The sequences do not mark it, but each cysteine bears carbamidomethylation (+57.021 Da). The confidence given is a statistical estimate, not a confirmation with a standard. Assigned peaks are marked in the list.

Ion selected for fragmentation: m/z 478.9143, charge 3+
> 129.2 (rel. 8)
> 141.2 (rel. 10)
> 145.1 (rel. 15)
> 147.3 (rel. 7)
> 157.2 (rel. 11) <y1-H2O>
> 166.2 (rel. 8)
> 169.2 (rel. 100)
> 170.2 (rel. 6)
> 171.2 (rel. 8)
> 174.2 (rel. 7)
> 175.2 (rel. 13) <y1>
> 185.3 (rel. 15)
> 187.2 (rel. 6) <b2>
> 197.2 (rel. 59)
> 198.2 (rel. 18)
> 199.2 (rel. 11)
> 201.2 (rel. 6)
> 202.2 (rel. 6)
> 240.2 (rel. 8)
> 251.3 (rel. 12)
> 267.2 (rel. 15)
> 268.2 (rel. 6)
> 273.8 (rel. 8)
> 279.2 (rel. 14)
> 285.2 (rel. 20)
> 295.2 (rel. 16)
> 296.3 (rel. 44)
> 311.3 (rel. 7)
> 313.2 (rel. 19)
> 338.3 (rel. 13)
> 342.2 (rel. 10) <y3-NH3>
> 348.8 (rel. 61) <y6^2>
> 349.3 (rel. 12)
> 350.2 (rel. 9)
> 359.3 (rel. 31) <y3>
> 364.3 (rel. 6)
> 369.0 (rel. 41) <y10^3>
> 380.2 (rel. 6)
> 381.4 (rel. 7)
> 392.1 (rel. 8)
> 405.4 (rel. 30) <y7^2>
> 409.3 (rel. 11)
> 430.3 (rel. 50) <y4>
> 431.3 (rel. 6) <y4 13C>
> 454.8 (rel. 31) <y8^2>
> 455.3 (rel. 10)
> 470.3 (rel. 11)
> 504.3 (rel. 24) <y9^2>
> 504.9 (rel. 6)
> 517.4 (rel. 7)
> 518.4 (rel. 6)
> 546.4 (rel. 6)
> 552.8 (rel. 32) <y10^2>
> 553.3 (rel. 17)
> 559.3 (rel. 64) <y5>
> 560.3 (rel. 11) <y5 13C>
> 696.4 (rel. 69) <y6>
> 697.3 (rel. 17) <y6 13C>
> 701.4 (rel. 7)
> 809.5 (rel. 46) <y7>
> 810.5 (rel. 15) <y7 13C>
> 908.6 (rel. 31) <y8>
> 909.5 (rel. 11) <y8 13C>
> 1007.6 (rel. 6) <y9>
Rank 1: EGGSPVVLHEAPSR
How sure: 0.99
Molecular formula: C61H99N19O21
Precursor mass error: -3.6 ppm
Explained intensity: 51%
Cleavages seen: 10 of 13
Organism: Prymnesium parvum

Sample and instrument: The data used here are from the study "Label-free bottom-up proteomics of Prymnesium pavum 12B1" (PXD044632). This one is from Prymnesium parvum. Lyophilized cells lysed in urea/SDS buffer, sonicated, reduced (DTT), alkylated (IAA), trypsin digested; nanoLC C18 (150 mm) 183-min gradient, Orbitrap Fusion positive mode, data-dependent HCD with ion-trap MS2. Sample conditions: strain: 12B1; material: lyophilized cell pellet; extract: tryptic peptides (urea/SDS lysate). Peptides were generated by digestion with trypsin. Acquired on Orbitrap Fusion with HCD. MS2 resolution: low (0.5 m/z tolerance).